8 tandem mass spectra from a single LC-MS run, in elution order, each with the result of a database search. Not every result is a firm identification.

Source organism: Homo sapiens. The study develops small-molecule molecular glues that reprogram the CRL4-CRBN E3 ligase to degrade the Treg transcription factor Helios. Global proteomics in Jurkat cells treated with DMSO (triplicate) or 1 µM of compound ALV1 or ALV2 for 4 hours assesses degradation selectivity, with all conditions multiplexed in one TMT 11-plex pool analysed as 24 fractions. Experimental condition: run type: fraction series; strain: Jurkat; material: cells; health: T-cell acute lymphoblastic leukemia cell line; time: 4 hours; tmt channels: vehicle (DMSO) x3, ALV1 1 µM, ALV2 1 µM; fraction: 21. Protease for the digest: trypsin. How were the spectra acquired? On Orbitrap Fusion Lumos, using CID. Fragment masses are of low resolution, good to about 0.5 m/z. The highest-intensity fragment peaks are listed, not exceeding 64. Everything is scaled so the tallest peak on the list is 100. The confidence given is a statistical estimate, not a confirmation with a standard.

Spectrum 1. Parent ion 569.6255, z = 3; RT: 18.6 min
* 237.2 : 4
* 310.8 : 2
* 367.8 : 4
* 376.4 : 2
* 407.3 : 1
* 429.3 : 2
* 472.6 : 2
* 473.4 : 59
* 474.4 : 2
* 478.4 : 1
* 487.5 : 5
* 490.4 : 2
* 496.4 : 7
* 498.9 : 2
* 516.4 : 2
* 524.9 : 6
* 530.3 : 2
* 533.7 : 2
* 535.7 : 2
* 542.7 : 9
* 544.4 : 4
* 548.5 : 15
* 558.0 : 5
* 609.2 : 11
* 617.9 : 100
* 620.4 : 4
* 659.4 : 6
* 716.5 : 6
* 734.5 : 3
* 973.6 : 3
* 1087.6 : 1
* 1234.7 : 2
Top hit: (tmt)-QATEGPC(cam)NM(ox)PK(tmt)
Probability: 99%
Other possibilities: nothing close
Calculated mass: 1705.8533 Da | Matched intensity: 80% | Source protein: Enoyl-CoA delta isomerase 2 (ECI2, O75521)
Fragment matches: y2^2+ = 237.2 | y4^2+ = 367.8 | y1 = 376.4 | b2 = 429.3 | y2 = 473.4 | y2 13C = 474.4 | y6^2+ = 496.4 | y7^2+ = 524.9 | b3 = 530.3 | b8^2+ = 544.4 | b9-H2O^2+ = 609.2 | b9^2+ = 617.9 | y3 = 620.4 | b4 = 659.4 | y4 = 734.5 | b7 = 973.6 | b8 = 1087.6 | b9 = 1234.7

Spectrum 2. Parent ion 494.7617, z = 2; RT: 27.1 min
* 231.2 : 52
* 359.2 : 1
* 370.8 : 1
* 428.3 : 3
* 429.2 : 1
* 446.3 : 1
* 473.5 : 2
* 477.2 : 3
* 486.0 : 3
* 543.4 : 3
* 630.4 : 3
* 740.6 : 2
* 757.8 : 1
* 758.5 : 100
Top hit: (tmt)-ELASQPD
Probability: 98%
Other possibilities: nothing close
Calculated mass: 987.5076 Da | Matched intensity: 92% | Source protein: Triosephosphate isomerase (TPI1, P60174)
Fragment matches: y2 = 231.2 | y4-H2O = 428.3 | precursor-H2O^2+ = 486.0 | b3 = 543.4 | b5-H2O = 740.6 | b5 = 758.5

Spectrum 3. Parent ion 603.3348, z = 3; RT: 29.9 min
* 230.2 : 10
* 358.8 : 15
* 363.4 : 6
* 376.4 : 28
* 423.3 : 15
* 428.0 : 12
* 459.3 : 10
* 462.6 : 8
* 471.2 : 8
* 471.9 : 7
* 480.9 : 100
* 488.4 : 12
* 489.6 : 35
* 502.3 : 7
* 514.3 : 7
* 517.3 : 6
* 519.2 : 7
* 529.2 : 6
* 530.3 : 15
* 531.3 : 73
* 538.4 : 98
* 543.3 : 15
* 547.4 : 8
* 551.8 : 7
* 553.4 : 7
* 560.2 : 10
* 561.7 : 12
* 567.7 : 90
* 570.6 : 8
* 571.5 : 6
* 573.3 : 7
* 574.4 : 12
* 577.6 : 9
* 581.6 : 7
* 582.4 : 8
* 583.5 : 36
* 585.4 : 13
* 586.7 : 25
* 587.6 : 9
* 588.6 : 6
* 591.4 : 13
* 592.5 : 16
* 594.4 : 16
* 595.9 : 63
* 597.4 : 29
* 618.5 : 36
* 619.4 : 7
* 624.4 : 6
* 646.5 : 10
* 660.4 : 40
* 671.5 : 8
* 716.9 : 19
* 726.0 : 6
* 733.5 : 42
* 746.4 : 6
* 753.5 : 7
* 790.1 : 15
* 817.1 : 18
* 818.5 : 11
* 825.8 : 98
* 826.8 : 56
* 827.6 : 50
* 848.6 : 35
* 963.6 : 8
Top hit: (tmt)-K(tmt)EEDN(deam)DEIK(tmt)
Probability: 99%
Other possibilities: nothing close
Calculated mass: 1806.9820 Da | Matched intensity: 44% | Source protein: Cysteine and histidine-rich domain-containing protein 1 (CHORDC1, Q9UHD1)
Fragment matches: y1 = 376.4 | b3^2+ = 423.3 | b4-H2O^2+ = 471.9 | b4^2+ = 480.9 | y2 = 489.6 | b5^2+ = 538.4 | b6^2+ = 595.9 | precursor-H2O^3+ = 597.4 | y3 = 618.5 | y3 13C = 619.4 | b7^2+ = 660.4 | b8^2+ = 716.9 | y4 = 733.5 | b3-H2O = 827.6 | y5 = 848.6 | y6 = 963.6

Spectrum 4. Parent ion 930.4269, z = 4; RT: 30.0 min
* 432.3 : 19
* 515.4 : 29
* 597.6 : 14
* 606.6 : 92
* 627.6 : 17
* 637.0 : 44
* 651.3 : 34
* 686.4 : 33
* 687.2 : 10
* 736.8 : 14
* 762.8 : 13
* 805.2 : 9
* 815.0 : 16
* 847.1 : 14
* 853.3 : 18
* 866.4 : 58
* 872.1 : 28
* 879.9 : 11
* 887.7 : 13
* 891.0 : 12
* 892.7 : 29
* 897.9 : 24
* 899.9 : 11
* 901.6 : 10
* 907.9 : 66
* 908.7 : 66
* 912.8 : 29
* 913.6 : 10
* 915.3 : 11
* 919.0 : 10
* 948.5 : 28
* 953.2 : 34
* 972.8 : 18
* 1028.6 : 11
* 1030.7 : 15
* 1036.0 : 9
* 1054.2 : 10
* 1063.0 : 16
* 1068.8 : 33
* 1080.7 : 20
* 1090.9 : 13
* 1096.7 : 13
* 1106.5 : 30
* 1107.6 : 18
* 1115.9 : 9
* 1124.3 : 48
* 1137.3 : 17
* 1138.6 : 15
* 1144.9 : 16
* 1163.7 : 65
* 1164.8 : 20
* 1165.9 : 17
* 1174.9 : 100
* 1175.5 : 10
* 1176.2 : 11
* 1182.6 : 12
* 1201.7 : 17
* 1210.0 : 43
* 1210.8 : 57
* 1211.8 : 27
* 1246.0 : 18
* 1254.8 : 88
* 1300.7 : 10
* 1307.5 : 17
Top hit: (tmt)-SDTATGGESAGHATSSQEPSGC(cam)SDQRPAEDLNIR as its M+1 isotope
Probability: 60%
Other possibilities: (tmt)-SDTATGGESAGHATSSQ(deam)EPSGC(cam)SDQRPAEDLNIR (prob. 20%); none of these (prob. 20%)
Fragment matches, assuming the first: b2 = 432.3 | y4 = 515.4 | y10^2+ = 606.6 | b13^2+ = 686.4 | y16^2+ = 907.9 | b8 = 948.5 | y17^2+ = 972.8 | b30^3+ = 1068.8 | b10 = 1106.5 | b10 13C = 1107.6 | b11 = 1163.7 | b11 13C = 1164.8 | y22^2+ = 1210.0 | y10 = 1211.8 | b12 = 1300.7

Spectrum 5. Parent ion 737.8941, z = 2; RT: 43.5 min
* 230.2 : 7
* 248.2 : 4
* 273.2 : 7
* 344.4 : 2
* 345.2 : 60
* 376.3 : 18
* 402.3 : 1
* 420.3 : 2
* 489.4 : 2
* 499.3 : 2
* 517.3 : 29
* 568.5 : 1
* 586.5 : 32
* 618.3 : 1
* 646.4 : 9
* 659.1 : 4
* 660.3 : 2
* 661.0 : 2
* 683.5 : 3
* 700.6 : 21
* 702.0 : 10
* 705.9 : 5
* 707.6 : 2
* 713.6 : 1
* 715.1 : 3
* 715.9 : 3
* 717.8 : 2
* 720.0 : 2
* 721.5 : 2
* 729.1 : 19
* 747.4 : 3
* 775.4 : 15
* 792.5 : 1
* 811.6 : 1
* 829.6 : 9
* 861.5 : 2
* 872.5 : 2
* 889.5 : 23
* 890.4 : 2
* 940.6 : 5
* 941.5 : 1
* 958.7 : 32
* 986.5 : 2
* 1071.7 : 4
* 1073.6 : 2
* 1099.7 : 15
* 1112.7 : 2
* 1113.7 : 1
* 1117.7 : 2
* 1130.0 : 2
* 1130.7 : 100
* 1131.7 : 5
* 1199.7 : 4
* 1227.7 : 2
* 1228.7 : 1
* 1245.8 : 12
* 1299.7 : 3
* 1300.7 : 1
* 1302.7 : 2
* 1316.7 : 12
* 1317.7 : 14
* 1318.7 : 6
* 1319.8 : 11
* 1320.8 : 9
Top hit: (tmt)-N(deam)GDEENPLK(tmt)
Probability: 99%
Other possibilities: nothing close
Calculated mass: 1473.7717 Da | Matched intensity: 72% | Source protein: RNA-binding protein 5 (RBM5, P52756)
Fragment matches: b1 = 345.2 | y1 = 376.3 | b3 = 517.3 | y3 = 586.5 | b4 = 646.4 | y4-NH3 = 683.5 | y4 = 700.6 | precursor-H2O^2+ = 729.1 | a5 = 747.4 | b5 = 775.4 | y5 = 829.6 | a6 = 861.5 | b6 = 889.5 | b6 13C = 890.4 | y6-H2O = 940.6 | y6 = 958.7 | b7 = 986.5 | a8 = 1071.7 | b8 = 1099.7 | y8 = 1130.7 | y8 13C = 1131.7

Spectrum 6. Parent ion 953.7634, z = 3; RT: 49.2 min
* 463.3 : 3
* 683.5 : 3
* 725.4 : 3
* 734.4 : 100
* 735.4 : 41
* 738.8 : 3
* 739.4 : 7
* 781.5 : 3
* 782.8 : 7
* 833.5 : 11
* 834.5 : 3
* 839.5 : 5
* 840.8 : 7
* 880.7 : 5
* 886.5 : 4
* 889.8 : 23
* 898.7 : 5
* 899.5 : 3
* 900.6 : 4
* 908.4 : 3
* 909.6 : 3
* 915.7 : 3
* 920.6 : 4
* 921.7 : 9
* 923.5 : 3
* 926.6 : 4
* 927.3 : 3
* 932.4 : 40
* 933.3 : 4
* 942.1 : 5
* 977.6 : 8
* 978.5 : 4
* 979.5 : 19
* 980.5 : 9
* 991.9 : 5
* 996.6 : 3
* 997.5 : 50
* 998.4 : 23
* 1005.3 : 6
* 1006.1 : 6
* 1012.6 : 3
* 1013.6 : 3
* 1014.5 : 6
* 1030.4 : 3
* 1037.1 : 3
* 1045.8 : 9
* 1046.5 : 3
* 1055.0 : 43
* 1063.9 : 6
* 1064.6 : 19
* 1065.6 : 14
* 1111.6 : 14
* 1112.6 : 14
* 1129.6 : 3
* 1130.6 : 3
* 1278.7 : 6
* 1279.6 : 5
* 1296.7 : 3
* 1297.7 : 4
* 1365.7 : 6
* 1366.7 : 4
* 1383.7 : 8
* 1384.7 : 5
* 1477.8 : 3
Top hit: (tmt)-S(ph)PSEESAPTTSPESVSGSVPSSGSSGR
Probability: 60%
Other possibilities: (tmt)-SPS(ph)EESAPTTSPESVSGSVPSSGSSGR (prob. 25%)
Source protein: UV excision repair protein RAD23 homolog A (RAD23A, P54725)
Fragment matches, assuming the first: y5 = 463.3 | y8 = 734.4 | y8 13C = 735.4 | y9 = 833.5 | y9 13C = 834.5 | b5 = 839.5 | b15-H2O^2+ = 889.8 | b6-H2O = 908.4 | y10 = 920.6 | b17-H3PO4^2+ = 921.7 | b6 = 926.6 | y20^2+ = 932.4 | b16^2+ = 942.1 | y11 = 977.6 | y11 13C = 978.5 | b7-H2O = 979.5 | b7-H2O 13C = 980.5 | b8-H3PO4 = 996.6 | b7 = 997.5 | b7 13C = 998.4 | y12 = 1064.6 | y12 13C = 1065.6 | b10-H2O = 1278.7 | b10-H2O 13C = 1279.6 | b10 = 1296.7 | b11-H2O = 1365.7 | b11-H2O 13C = 1366.7 | b11 = 1383.7 | b11 13C = 1384.7

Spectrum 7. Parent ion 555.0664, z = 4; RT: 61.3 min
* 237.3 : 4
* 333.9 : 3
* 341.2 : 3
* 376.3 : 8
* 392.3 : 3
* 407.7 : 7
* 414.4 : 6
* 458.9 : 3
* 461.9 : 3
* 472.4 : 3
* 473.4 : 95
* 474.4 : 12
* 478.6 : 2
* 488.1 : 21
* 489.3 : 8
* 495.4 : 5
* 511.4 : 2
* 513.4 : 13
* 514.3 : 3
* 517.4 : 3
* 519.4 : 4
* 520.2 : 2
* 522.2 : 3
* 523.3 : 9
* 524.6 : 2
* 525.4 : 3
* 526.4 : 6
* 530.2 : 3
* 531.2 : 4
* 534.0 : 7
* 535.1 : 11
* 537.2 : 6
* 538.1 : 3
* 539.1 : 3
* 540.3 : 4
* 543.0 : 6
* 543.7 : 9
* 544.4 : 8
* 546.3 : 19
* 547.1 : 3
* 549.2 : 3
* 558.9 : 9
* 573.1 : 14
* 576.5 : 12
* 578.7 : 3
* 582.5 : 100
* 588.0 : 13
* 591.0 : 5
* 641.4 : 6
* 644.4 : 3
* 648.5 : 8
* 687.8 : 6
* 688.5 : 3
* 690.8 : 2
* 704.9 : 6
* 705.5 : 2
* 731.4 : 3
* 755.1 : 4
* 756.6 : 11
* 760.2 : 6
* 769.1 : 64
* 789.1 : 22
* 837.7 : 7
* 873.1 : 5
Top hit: (tmt)-LAVQN(deam)SSLHDIQHAPK(tmt)
Probability: 95%
Other possibilities: nothing close
Calculated mass: 2216.2319 Da | Matched intensity: 64% | Source protein: TATA-binding protein-associated factor 172 (BTAF1, O14981)
Fragment matches: y1 = 376.3 | b2 = 414.4 | y2 = 473.4 | y2 13C = 474.4 | y11^3+ = 488.1 | b3-H2O = 495.4 | b3 = 513.4 | b3 13C = 514.3 | y3 = 544.4 | b13^3+ = 558.9 | b14^3+ or b9-NH3^2+ = 582.5 | y8^2+ = 588.0 | b9^2+ = 591.0 | b4 = 641.4 | y9^2+ = 644.4 | b10^2+ = 648.5 | b5 = 756.6 | b12^2+ = 769.1 | y12^2+ = 789.1

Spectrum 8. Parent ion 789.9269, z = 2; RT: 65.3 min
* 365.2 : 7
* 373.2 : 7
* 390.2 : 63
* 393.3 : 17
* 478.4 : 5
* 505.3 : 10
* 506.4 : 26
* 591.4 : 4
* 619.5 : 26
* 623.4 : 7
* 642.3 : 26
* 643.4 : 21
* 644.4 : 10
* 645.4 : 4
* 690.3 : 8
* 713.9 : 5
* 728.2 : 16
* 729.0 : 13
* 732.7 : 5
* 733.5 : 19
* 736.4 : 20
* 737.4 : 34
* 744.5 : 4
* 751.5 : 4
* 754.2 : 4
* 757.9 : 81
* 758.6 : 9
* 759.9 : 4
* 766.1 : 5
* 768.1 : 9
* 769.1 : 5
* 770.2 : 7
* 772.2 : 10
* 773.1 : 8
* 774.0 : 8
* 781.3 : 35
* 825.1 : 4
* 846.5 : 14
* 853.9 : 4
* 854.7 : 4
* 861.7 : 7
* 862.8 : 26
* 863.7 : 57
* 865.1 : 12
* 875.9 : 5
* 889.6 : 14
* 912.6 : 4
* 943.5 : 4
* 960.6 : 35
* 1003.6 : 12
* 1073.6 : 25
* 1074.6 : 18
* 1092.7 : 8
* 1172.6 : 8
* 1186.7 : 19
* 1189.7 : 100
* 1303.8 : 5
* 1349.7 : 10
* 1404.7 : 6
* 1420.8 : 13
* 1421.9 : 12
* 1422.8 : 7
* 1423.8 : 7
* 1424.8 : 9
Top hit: (tmt)-YLINGVNAN(deam)NTR
Probability: 99%
Other possibilities: nothing close
Calculated mass: 1577.8365 Da | Matched intensity: 48% | Source protein: Structural maintenance of chromosomes protein 2 (SMC2, O95347)
Fragment matches: a1 = 365.2 | y3-NH3 = 373.2 | y3 = 390.2 | b1 = 393.3 | a2 = 478.4 | y4 = 505.3 | b2 = 506.4 | a3 = 591.4 | b3 = 619.5 | y6 = 690.3 | b4 = 733.5 | precursor-H2O^2+ = 781.3 | y8 = 846.5 | a6 = 861.7 | b6 = 889.6 | y9-NH3 = 943.5 | y9 = 960.6 | b7 = 1003.6 | y10 = 1073.6 | b9-NH3 = 1172.6 | y11 = 1186.7 | b9 = 1189.7 | b10 = 1303.8 | b11 = 1404.7